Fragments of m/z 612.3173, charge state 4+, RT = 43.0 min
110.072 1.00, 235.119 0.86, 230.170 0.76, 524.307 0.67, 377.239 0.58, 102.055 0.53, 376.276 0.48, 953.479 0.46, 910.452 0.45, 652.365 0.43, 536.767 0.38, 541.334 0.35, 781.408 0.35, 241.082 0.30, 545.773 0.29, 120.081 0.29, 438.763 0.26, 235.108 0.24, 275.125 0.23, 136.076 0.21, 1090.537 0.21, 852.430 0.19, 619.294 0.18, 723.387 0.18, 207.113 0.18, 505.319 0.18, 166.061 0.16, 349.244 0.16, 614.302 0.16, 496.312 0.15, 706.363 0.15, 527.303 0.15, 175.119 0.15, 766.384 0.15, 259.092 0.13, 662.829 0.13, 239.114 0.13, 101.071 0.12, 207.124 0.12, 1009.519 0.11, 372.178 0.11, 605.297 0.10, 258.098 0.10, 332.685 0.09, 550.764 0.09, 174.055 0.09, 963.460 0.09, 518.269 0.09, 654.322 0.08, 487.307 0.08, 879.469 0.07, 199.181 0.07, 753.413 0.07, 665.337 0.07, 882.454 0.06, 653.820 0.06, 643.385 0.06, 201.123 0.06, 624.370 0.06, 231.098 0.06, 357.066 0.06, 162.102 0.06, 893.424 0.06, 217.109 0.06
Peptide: [TMT6plex]-FFQEEVIPHHTEW[Dioxidation]EK[TMT6plex]
Confidence in the match: 90%
Formula: C108[13C]8H166N24[15N]2O32; Monoisotopic mass: 2445.2371 Da; Matched intensity: 78%; From protein: Long-chain specific acyl-CoA dehydrogenase, mitochondrial (Acadl, P51174); Taxon: Mus musculus; Order not fixed by the main ion series: none
Assigned peaks:
110.072 1.00 "imm(H)", 235.119 0.86 "PH internal", 230.170 0.76 "intact tag", 524.307 0.67 "b2", 377.239 0.58 "b1", 102.055 0.53 "imm(E)", 376.276 0.48 "y1", 953.479 0.46 "y5", 910.452 0.45 "b5", 652.365 0.43 "b3", 536.767 0.38 "y6-H2O^2", 541.334 0.35 "?", 781.408 0.35 "b4", 241.082 0.30 "EE-H2O internal", 545.773 0.29 "y6^2", 120.081 0.29 "imm(F)", 438.763 0.26 "?", 235.108 0.24 "?", 275.125 0.23 "HH internal", 136.076 0.21 "?", 1090.537 0.21 "y6", 852.430 0.19 "y4", 619.294 0.18 "?", 723.387 0.18 "y3", 207.113 0.18 "?", 505.319 0.18 "y2", 166.061 0.16 "?", 349.244 0.16 "a1", 614.302 0.16 "y7^2", 496.312 0.15 "a2", 706.363 0.15 "y3-NH3", 527.303 0.15 "?", 175.119 0.15 "?", 766.384 0.15 "?", 259.092 0.13 "EE internal", 662.829 0.13 "y8^2", 239.114 0.13 "HT internal", 101.071 0.12 "imm(Q)", 207.124 0.12 "PH-CO internal", 1009.519 0.11 "b6", 372.178 0.11 "PHH internal", 605.297 0.10 "y7-H2O^2", 258.098 0.10 "?", 332.685 0.09 "?", 550.764 0.09 "?", 174.055 0.09 "?", 963.460 0.09 "?", 518.269 0.09 "?", 654.322 0.08 "y8-H2O^2 iso1", 487.307 0.08 "y2-H2O", 879.469 0.07 "?", 199.181 0.07 "?", 753.413 0.07 "a4", 665.337 0.07 "?", 882.454 0.06 "a5", 653.820 0.06 "y8-H2O^2", 643.385 0.06 "?", 201.123 0.06 "?", 624.370 0.06 "a3", 231.098 0.06 "TE internal", 357.066 0.06 "?", 162.102 0.06 "?", 893.424 0.06 "b5-NH3", 217.109 0.06 "?"

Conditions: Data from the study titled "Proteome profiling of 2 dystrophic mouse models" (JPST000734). Species of origin: Mus musculus. Recorded for this sample: strain: C57BL/6 background; material: tibialis anterior muscle; health: mixed: healthy and Duchenne muscular dystrophy models; multiplexed genotypes: wild type, mdx, mdx52 (3 mice each); fraction: IEF fraction 72. Proteins were subjected to digestion with trypsin. These are HCD spectra acquired on Q Exactive.